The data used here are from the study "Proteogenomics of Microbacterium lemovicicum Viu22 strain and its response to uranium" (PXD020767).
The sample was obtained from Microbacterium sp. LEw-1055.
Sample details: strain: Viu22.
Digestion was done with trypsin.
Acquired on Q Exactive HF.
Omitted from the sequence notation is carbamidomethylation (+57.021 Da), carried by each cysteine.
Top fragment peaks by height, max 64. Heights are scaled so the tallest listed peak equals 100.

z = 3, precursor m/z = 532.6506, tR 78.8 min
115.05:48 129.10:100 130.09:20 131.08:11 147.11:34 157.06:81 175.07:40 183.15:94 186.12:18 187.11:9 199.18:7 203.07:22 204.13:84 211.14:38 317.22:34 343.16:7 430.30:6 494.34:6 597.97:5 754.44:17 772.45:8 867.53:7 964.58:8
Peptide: SDPLLGLKENVIIGK (prob. 0.90)
Modifications: none
Calculated mass: 1594.9294 Da
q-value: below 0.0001
Neutral mass: 1594.930 Da
Stretches of unproven order: S1-D2, P3-K8, E9-V11
Matched peaks: {"129.10": "y1-H2O", "130.09": "y1-NH3", "147.11": "y1", "175.07": "a2", "186.12": "y2-H2O", "187.11": "y2-NH3", "203.07": "b2", "204.13": "y2", "317.22": "y3", "343.16": "internal ENV", "430.30": "y4", "754.44": "y7-H2O", "772.45": "y7"}